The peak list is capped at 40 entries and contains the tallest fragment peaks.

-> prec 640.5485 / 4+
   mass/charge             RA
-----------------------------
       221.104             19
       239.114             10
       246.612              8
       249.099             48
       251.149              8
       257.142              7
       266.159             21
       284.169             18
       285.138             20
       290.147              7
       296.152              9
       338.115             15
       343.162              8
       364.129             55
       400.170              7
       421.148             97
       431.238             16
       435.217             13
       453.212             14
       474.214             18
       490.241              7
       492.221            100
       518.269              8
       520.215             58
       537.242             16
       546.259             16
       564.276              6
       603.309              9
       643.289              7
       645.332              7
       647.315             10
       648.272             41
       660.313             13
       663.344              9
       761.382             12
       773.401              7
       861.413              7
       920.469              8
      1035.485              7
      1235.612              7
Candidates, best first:
1) [Gln->pyro-Glu]-QHDGVQIESPLHTVDFLNDFHK (secure)
Modifications: cyclisation to pyroglutamate on the N-terminus; Precursor mass error: -21.1 ppm; Intensity explained: 76%; Backbone bonds with an ion: 13 of 21; Observed mass: 2558.165 Da; Residues the ladder does not order: Q1-H2, I7-H12, T13-V14, H21-K22
Assigned peaks:
492.221 a5
421.148 b4
520.215 b5
364.129 b3
249.099 b2
648.272 b6
285.138 FH internal
221.104 a2
284.169 y2
546.259 y4
431.238 y3
453.212 HTVD internal
660.313 y5
239.114 HT internal
663.344 PLHTVD internal
343.162 LND internal
920.469 y7
643.289 y5-NH3
1035.485 y8
1235.612 y10
257.142 FH-CO internal
773.401 y6

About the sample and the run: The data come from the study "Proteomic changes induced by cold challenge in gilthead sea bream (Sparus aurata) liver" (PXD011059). The sample analysed here came from Sparus aurata. Sample details: material: liver (pool of three fish); time: t1 (end of 4-week cooling to 11 °C); medium: experimental feed formulation; setting: recirculating aquaculture system tanks; extract: urea/thiourea/CHAPS protein extract, filter-aided tryptic digest. Proteins were subjected to digestion with trypsin. Instrument: Q-Tof Ultima.